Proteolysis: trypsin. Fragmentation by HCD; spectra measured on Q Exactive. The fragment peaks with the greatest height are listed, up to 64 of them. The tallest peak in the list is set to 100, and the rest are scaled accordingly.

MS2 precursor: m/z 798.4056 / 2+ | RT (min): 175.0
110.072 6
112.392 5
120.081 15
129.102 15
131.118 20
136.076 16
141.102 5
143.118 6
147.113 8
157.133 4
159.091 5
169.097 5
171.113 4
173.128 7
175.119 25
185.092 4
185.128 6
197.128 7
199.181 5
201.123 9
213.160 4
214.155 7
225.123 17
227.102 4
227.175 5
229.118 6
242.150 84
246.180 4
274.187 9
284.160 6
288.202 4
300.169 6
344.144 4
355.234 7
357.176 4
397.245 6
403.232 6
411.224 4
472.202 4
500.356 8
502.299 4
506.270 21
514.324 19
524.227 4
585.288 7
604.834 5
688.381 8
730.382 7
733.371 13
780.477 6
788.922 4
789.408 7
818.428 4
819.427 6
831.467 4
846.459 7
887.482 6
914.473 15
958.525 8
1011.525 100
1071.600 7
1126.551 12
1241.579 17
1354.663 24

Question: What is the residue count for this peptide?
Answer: Its length is 13 residues.

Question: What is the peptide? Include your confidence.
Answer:
  LQIDDPPEWVEVR 0.99

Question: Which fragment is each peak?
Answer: 1011.525 = y8; 242.150 = b2; 175.119 = y1; 1354.663 = y11; 506.270 = y8++; 225.123 = b2-NH3; 1241.579 = y10; 914.473 = y7; 1126.551 = y9; 274.187 = y2; 201.123 = int ID-CO; 688.381 = y5; 355.234 = b3; 789.408 = prec-H2O++; 585.288 = b5; 214.155 = a2; 229.118 = int ID; 403.232 = y3; 159.091 = immonium W; 472.202 = int QIDD; 344.144 = int IDD; 227.102 = int PE; 357.176 = int QID; 502.299 = y4

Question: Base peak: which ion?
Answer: m/z 1011.525 is due to y8, that is, the last 8 residues (PPEWVEVR), charge 1+.